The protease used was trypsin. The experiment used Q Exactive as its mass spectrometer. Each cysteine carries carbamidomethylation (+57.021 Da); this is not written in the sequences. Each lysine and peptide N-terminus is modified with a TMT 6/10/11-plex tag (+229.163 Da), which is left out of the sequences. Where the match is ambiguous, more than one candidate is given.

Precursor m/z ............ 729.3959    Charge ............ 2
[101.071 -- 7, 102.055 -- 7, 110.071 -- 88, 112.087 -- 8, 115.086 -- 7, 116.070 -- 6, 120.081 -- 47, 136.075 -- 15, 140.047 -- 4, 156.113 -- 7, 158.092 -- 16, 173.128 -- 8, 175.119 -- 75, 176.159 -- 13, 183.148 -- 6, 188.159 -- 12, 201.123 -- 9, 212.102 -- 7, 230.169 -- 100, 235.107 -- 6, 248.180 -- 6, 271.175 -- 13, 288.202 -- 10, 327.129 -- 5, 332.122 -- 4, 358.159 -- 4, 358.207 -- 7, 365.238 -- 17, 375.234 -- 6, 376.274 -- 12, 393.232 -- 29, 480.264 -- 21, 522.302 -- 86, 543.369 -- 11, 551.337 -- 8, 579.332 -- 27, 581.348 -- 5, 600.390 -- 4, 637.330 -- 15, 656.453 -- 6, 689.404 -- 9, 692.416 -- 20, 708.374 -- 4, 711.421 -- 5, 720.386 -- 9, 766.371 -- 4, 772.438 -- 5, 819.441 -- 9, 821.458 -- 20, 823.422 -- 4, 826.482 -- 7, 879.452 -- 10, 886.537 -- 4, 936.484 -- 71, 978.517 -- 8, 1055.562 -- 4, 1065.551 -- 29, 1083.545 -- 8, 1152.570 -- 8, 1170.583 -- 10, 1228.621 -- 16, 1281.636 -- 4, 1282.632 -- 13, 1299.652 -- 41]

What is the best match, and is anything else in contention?
  YSVLEDFSLR: high

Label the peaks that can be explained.
175.119,y1 +R
288.202,y2 +L
375.234,y3 +S
522.302,y4 +F
637.330,y5 +D
766.371,y6 +E
879.452,y7 +L
978.517,y8 +V
1065.551,y9 +S
393.232,b1 +Y
480.264,b2 +S
579.332,b3 +V
692.416,b4 +L
821.458,b5 +E
936.484,b6 +D
1083.545,b7 +F
1170.583,b8 +S
158.092,y1-NH3
271.175,y2-NH3
358.207,y3-NH3
1152.570,b8-H2O
365.238,a1
551.337,a3
1055.562,a7
720.386,p-H2O^2
173.128,internal SL-CO
201.123,internal SL
235.107,internal FS
358.159,internal LED
102.055,E immonium
112.087,R-NH3 immonium
120.081,F immonium
136.075,Y immonium
230.169,cleaved tag

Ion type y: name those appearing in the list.
y1, y2, y3, y4, y5, y6, y7, y8 and y9.